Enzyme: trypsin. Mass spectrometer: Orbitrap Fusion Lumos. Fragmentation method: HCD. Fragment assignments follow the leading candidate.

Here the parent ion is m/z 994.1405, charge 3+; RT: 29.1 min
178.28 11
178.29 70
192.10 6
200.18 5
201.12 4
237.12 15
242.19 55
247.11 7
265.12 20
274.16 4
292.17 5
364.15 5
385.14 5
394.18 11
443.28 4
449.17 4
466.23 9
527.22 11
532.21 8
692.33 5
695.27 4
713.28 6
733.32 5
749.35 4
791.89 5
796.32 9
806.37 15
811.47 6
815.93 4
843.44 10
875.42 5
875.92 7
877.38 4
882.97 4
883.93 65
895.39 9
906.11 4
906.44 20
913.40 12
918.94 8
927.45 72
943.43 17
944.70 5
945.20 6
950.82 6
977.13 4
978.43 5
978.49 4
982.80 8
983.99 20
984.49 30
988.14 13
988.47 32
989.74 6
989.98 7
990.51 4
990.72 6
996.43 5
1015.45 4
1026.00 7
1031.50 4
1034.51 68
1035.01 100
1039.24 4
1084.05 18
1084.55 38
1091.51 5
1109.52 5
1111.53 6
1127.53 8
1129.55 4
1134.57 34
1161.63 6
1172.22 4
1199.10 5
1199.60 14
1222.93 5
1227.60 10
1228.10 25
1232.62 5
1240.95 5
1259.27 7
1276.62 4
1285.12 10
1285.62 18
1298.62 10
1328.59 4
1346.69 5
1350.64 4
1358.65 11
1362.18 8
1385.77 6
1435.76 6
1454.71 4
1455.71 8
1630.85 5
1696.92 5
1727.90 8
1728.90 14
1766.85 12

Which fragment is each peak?
201.12 (internal-TV), 237.12 (a2), 247.11 (b2-H2O), 265.12 (b2), 364.15 (internal-TFD), 394.18 (b3-H2O), 449.17 (internal-FDGE), 466.23 (y4), 527.22 (b4), 692.33 (y6), 695.27 (b6-H2O), 713.28 (b6), 749.35 (y7), 791.89 (y15^2+), 796.32 (b7-H2O), 806.37 (y8), 875.42 (y17-NH3^2+), 875.92 (y17-NH3^2+ isotope), 883.93 (y17^2+), 895.39 (b8-H2O), 906.11 (y26^3+), 913.40 (b8), 918.94 (y18-NH3^2+), 927.45 (y18^2+), 943.43 (y9), 983.99 (y19^2+), 984.49 (y19^2+ isotope), 988.14 (prec-H2O^3+), 988.47 (prec-NH3^3+), 996.43 (b9-H2O), 1026.00 (y20-NH3^2+), 1034.51 (y20^2+), 1035.01 (y20^2+ isotope), 1084.05 (y21^2+), 1084.55 (y21^2+ isotope), 1109.52 (b10-H2O), 1127.53 (b10), 1134.57 (y22^2+), 1199.10 (y23^2+), 1199.60 (y23^2+ isotope), 1227.60 (y24^2+), 1228.10 (y24^2+ isotope), 1285.12 (y25^2+), 1285.62 (y25^2+ isotope), 1298.62 (y12), 1358.65 (y26^2+), 1454.71 (y14), 1766.85 (y17)

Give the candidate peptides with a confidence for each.
YTFDGETVTLSPSQGVNQLHGGPEGFDK
Conf.: 99%